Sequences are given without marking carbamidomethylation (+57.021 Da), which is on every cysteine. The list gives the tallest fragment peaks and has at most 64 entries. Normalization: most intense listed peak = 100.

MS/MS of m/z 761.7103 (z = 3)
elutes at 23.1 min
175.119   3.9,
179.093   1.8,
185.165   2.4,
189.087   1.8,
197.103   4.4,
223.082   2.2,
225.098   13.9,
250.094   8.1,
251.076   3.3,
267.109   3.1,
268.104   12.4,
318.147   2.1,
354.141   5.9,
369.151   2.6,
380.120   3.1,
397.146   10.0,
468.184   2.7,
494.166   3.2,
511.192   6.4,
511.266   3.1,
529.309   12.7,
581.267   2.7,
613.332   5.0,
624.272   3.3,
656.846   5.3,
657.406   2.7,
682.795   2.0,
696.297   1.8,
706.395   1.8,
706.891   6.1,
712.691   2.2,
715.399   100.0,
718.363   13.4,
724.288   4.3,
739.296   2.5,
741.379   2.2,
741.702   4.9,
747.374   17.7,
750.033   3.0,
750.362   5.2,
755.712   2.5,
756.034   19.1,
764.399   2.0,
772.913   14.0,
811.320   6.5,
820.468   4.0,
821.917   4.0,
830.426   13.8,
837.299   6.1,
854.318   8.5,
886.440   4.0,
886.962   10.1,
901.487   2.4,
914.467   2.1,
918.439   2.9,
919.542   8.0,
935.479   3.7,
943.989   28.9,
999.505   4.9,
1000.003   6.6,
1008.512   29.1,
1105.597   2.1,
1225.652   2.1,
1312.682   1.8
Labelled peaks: y1 (175.119); y5 (529.309); y6 (657.406); y7 (820.468); y8 (919.542); y10 (1105.597); y13^2 (715.399); y14^2 (772.913); y15^2 (830.426); y16^2 (886.962); y17^2 (943.989); y18^2 (1008.512); y19^3 (718.363); b2 (268.104); b3 (397.146); b4 (511.192); b5 (624.272); b6 (739.296); b12^2 (682.795); y13-H2O^2 (706.395); y13-NH3^2 (706.891); y14-NH3^2 (764.399); y15-NH3^2 (821.917); y17-NH3^2 (935.479); y18-H2O^2 (999.505); y18-NH3^2 (1000.003); b2-H2O (250.094); b4-NH3 (494.166); b7-NH3 (837.299); a3 (369.151); parent-H2O^3 (755.712); parent-NH3^3 (756.034); internal HE (267.109); internal PARAD (511.266)
Putative peptide: [Carbamyl]-SHENIDDPARADVYKPSLGR
Match confidence: 85%
Modified residues: carbamylation on the N-terminus
Molecular formula: C96H151N31O34
Theoretical neutral mass: 2282.1040 Da
Precursor mass error: +2.2 ppm
Bond coverage: 13 of 19
Observed mass: 2282.109 Da
Residues whose order the peaks leave open: P8-R10, A11-D12, P16-G19

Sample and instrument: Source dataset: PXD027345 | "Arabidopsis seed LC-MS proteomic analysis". The analysed material came from Arabidopsis thaliana. Experimental condition: strain: Columbia-0; material: germinating seeds; genotype: wild type; extract: total protein, chloroform/methanol precipitation, tryptic digest. Enzyme: trypsin. MS/MS on Q Exactive HF, fragmentation by HCD.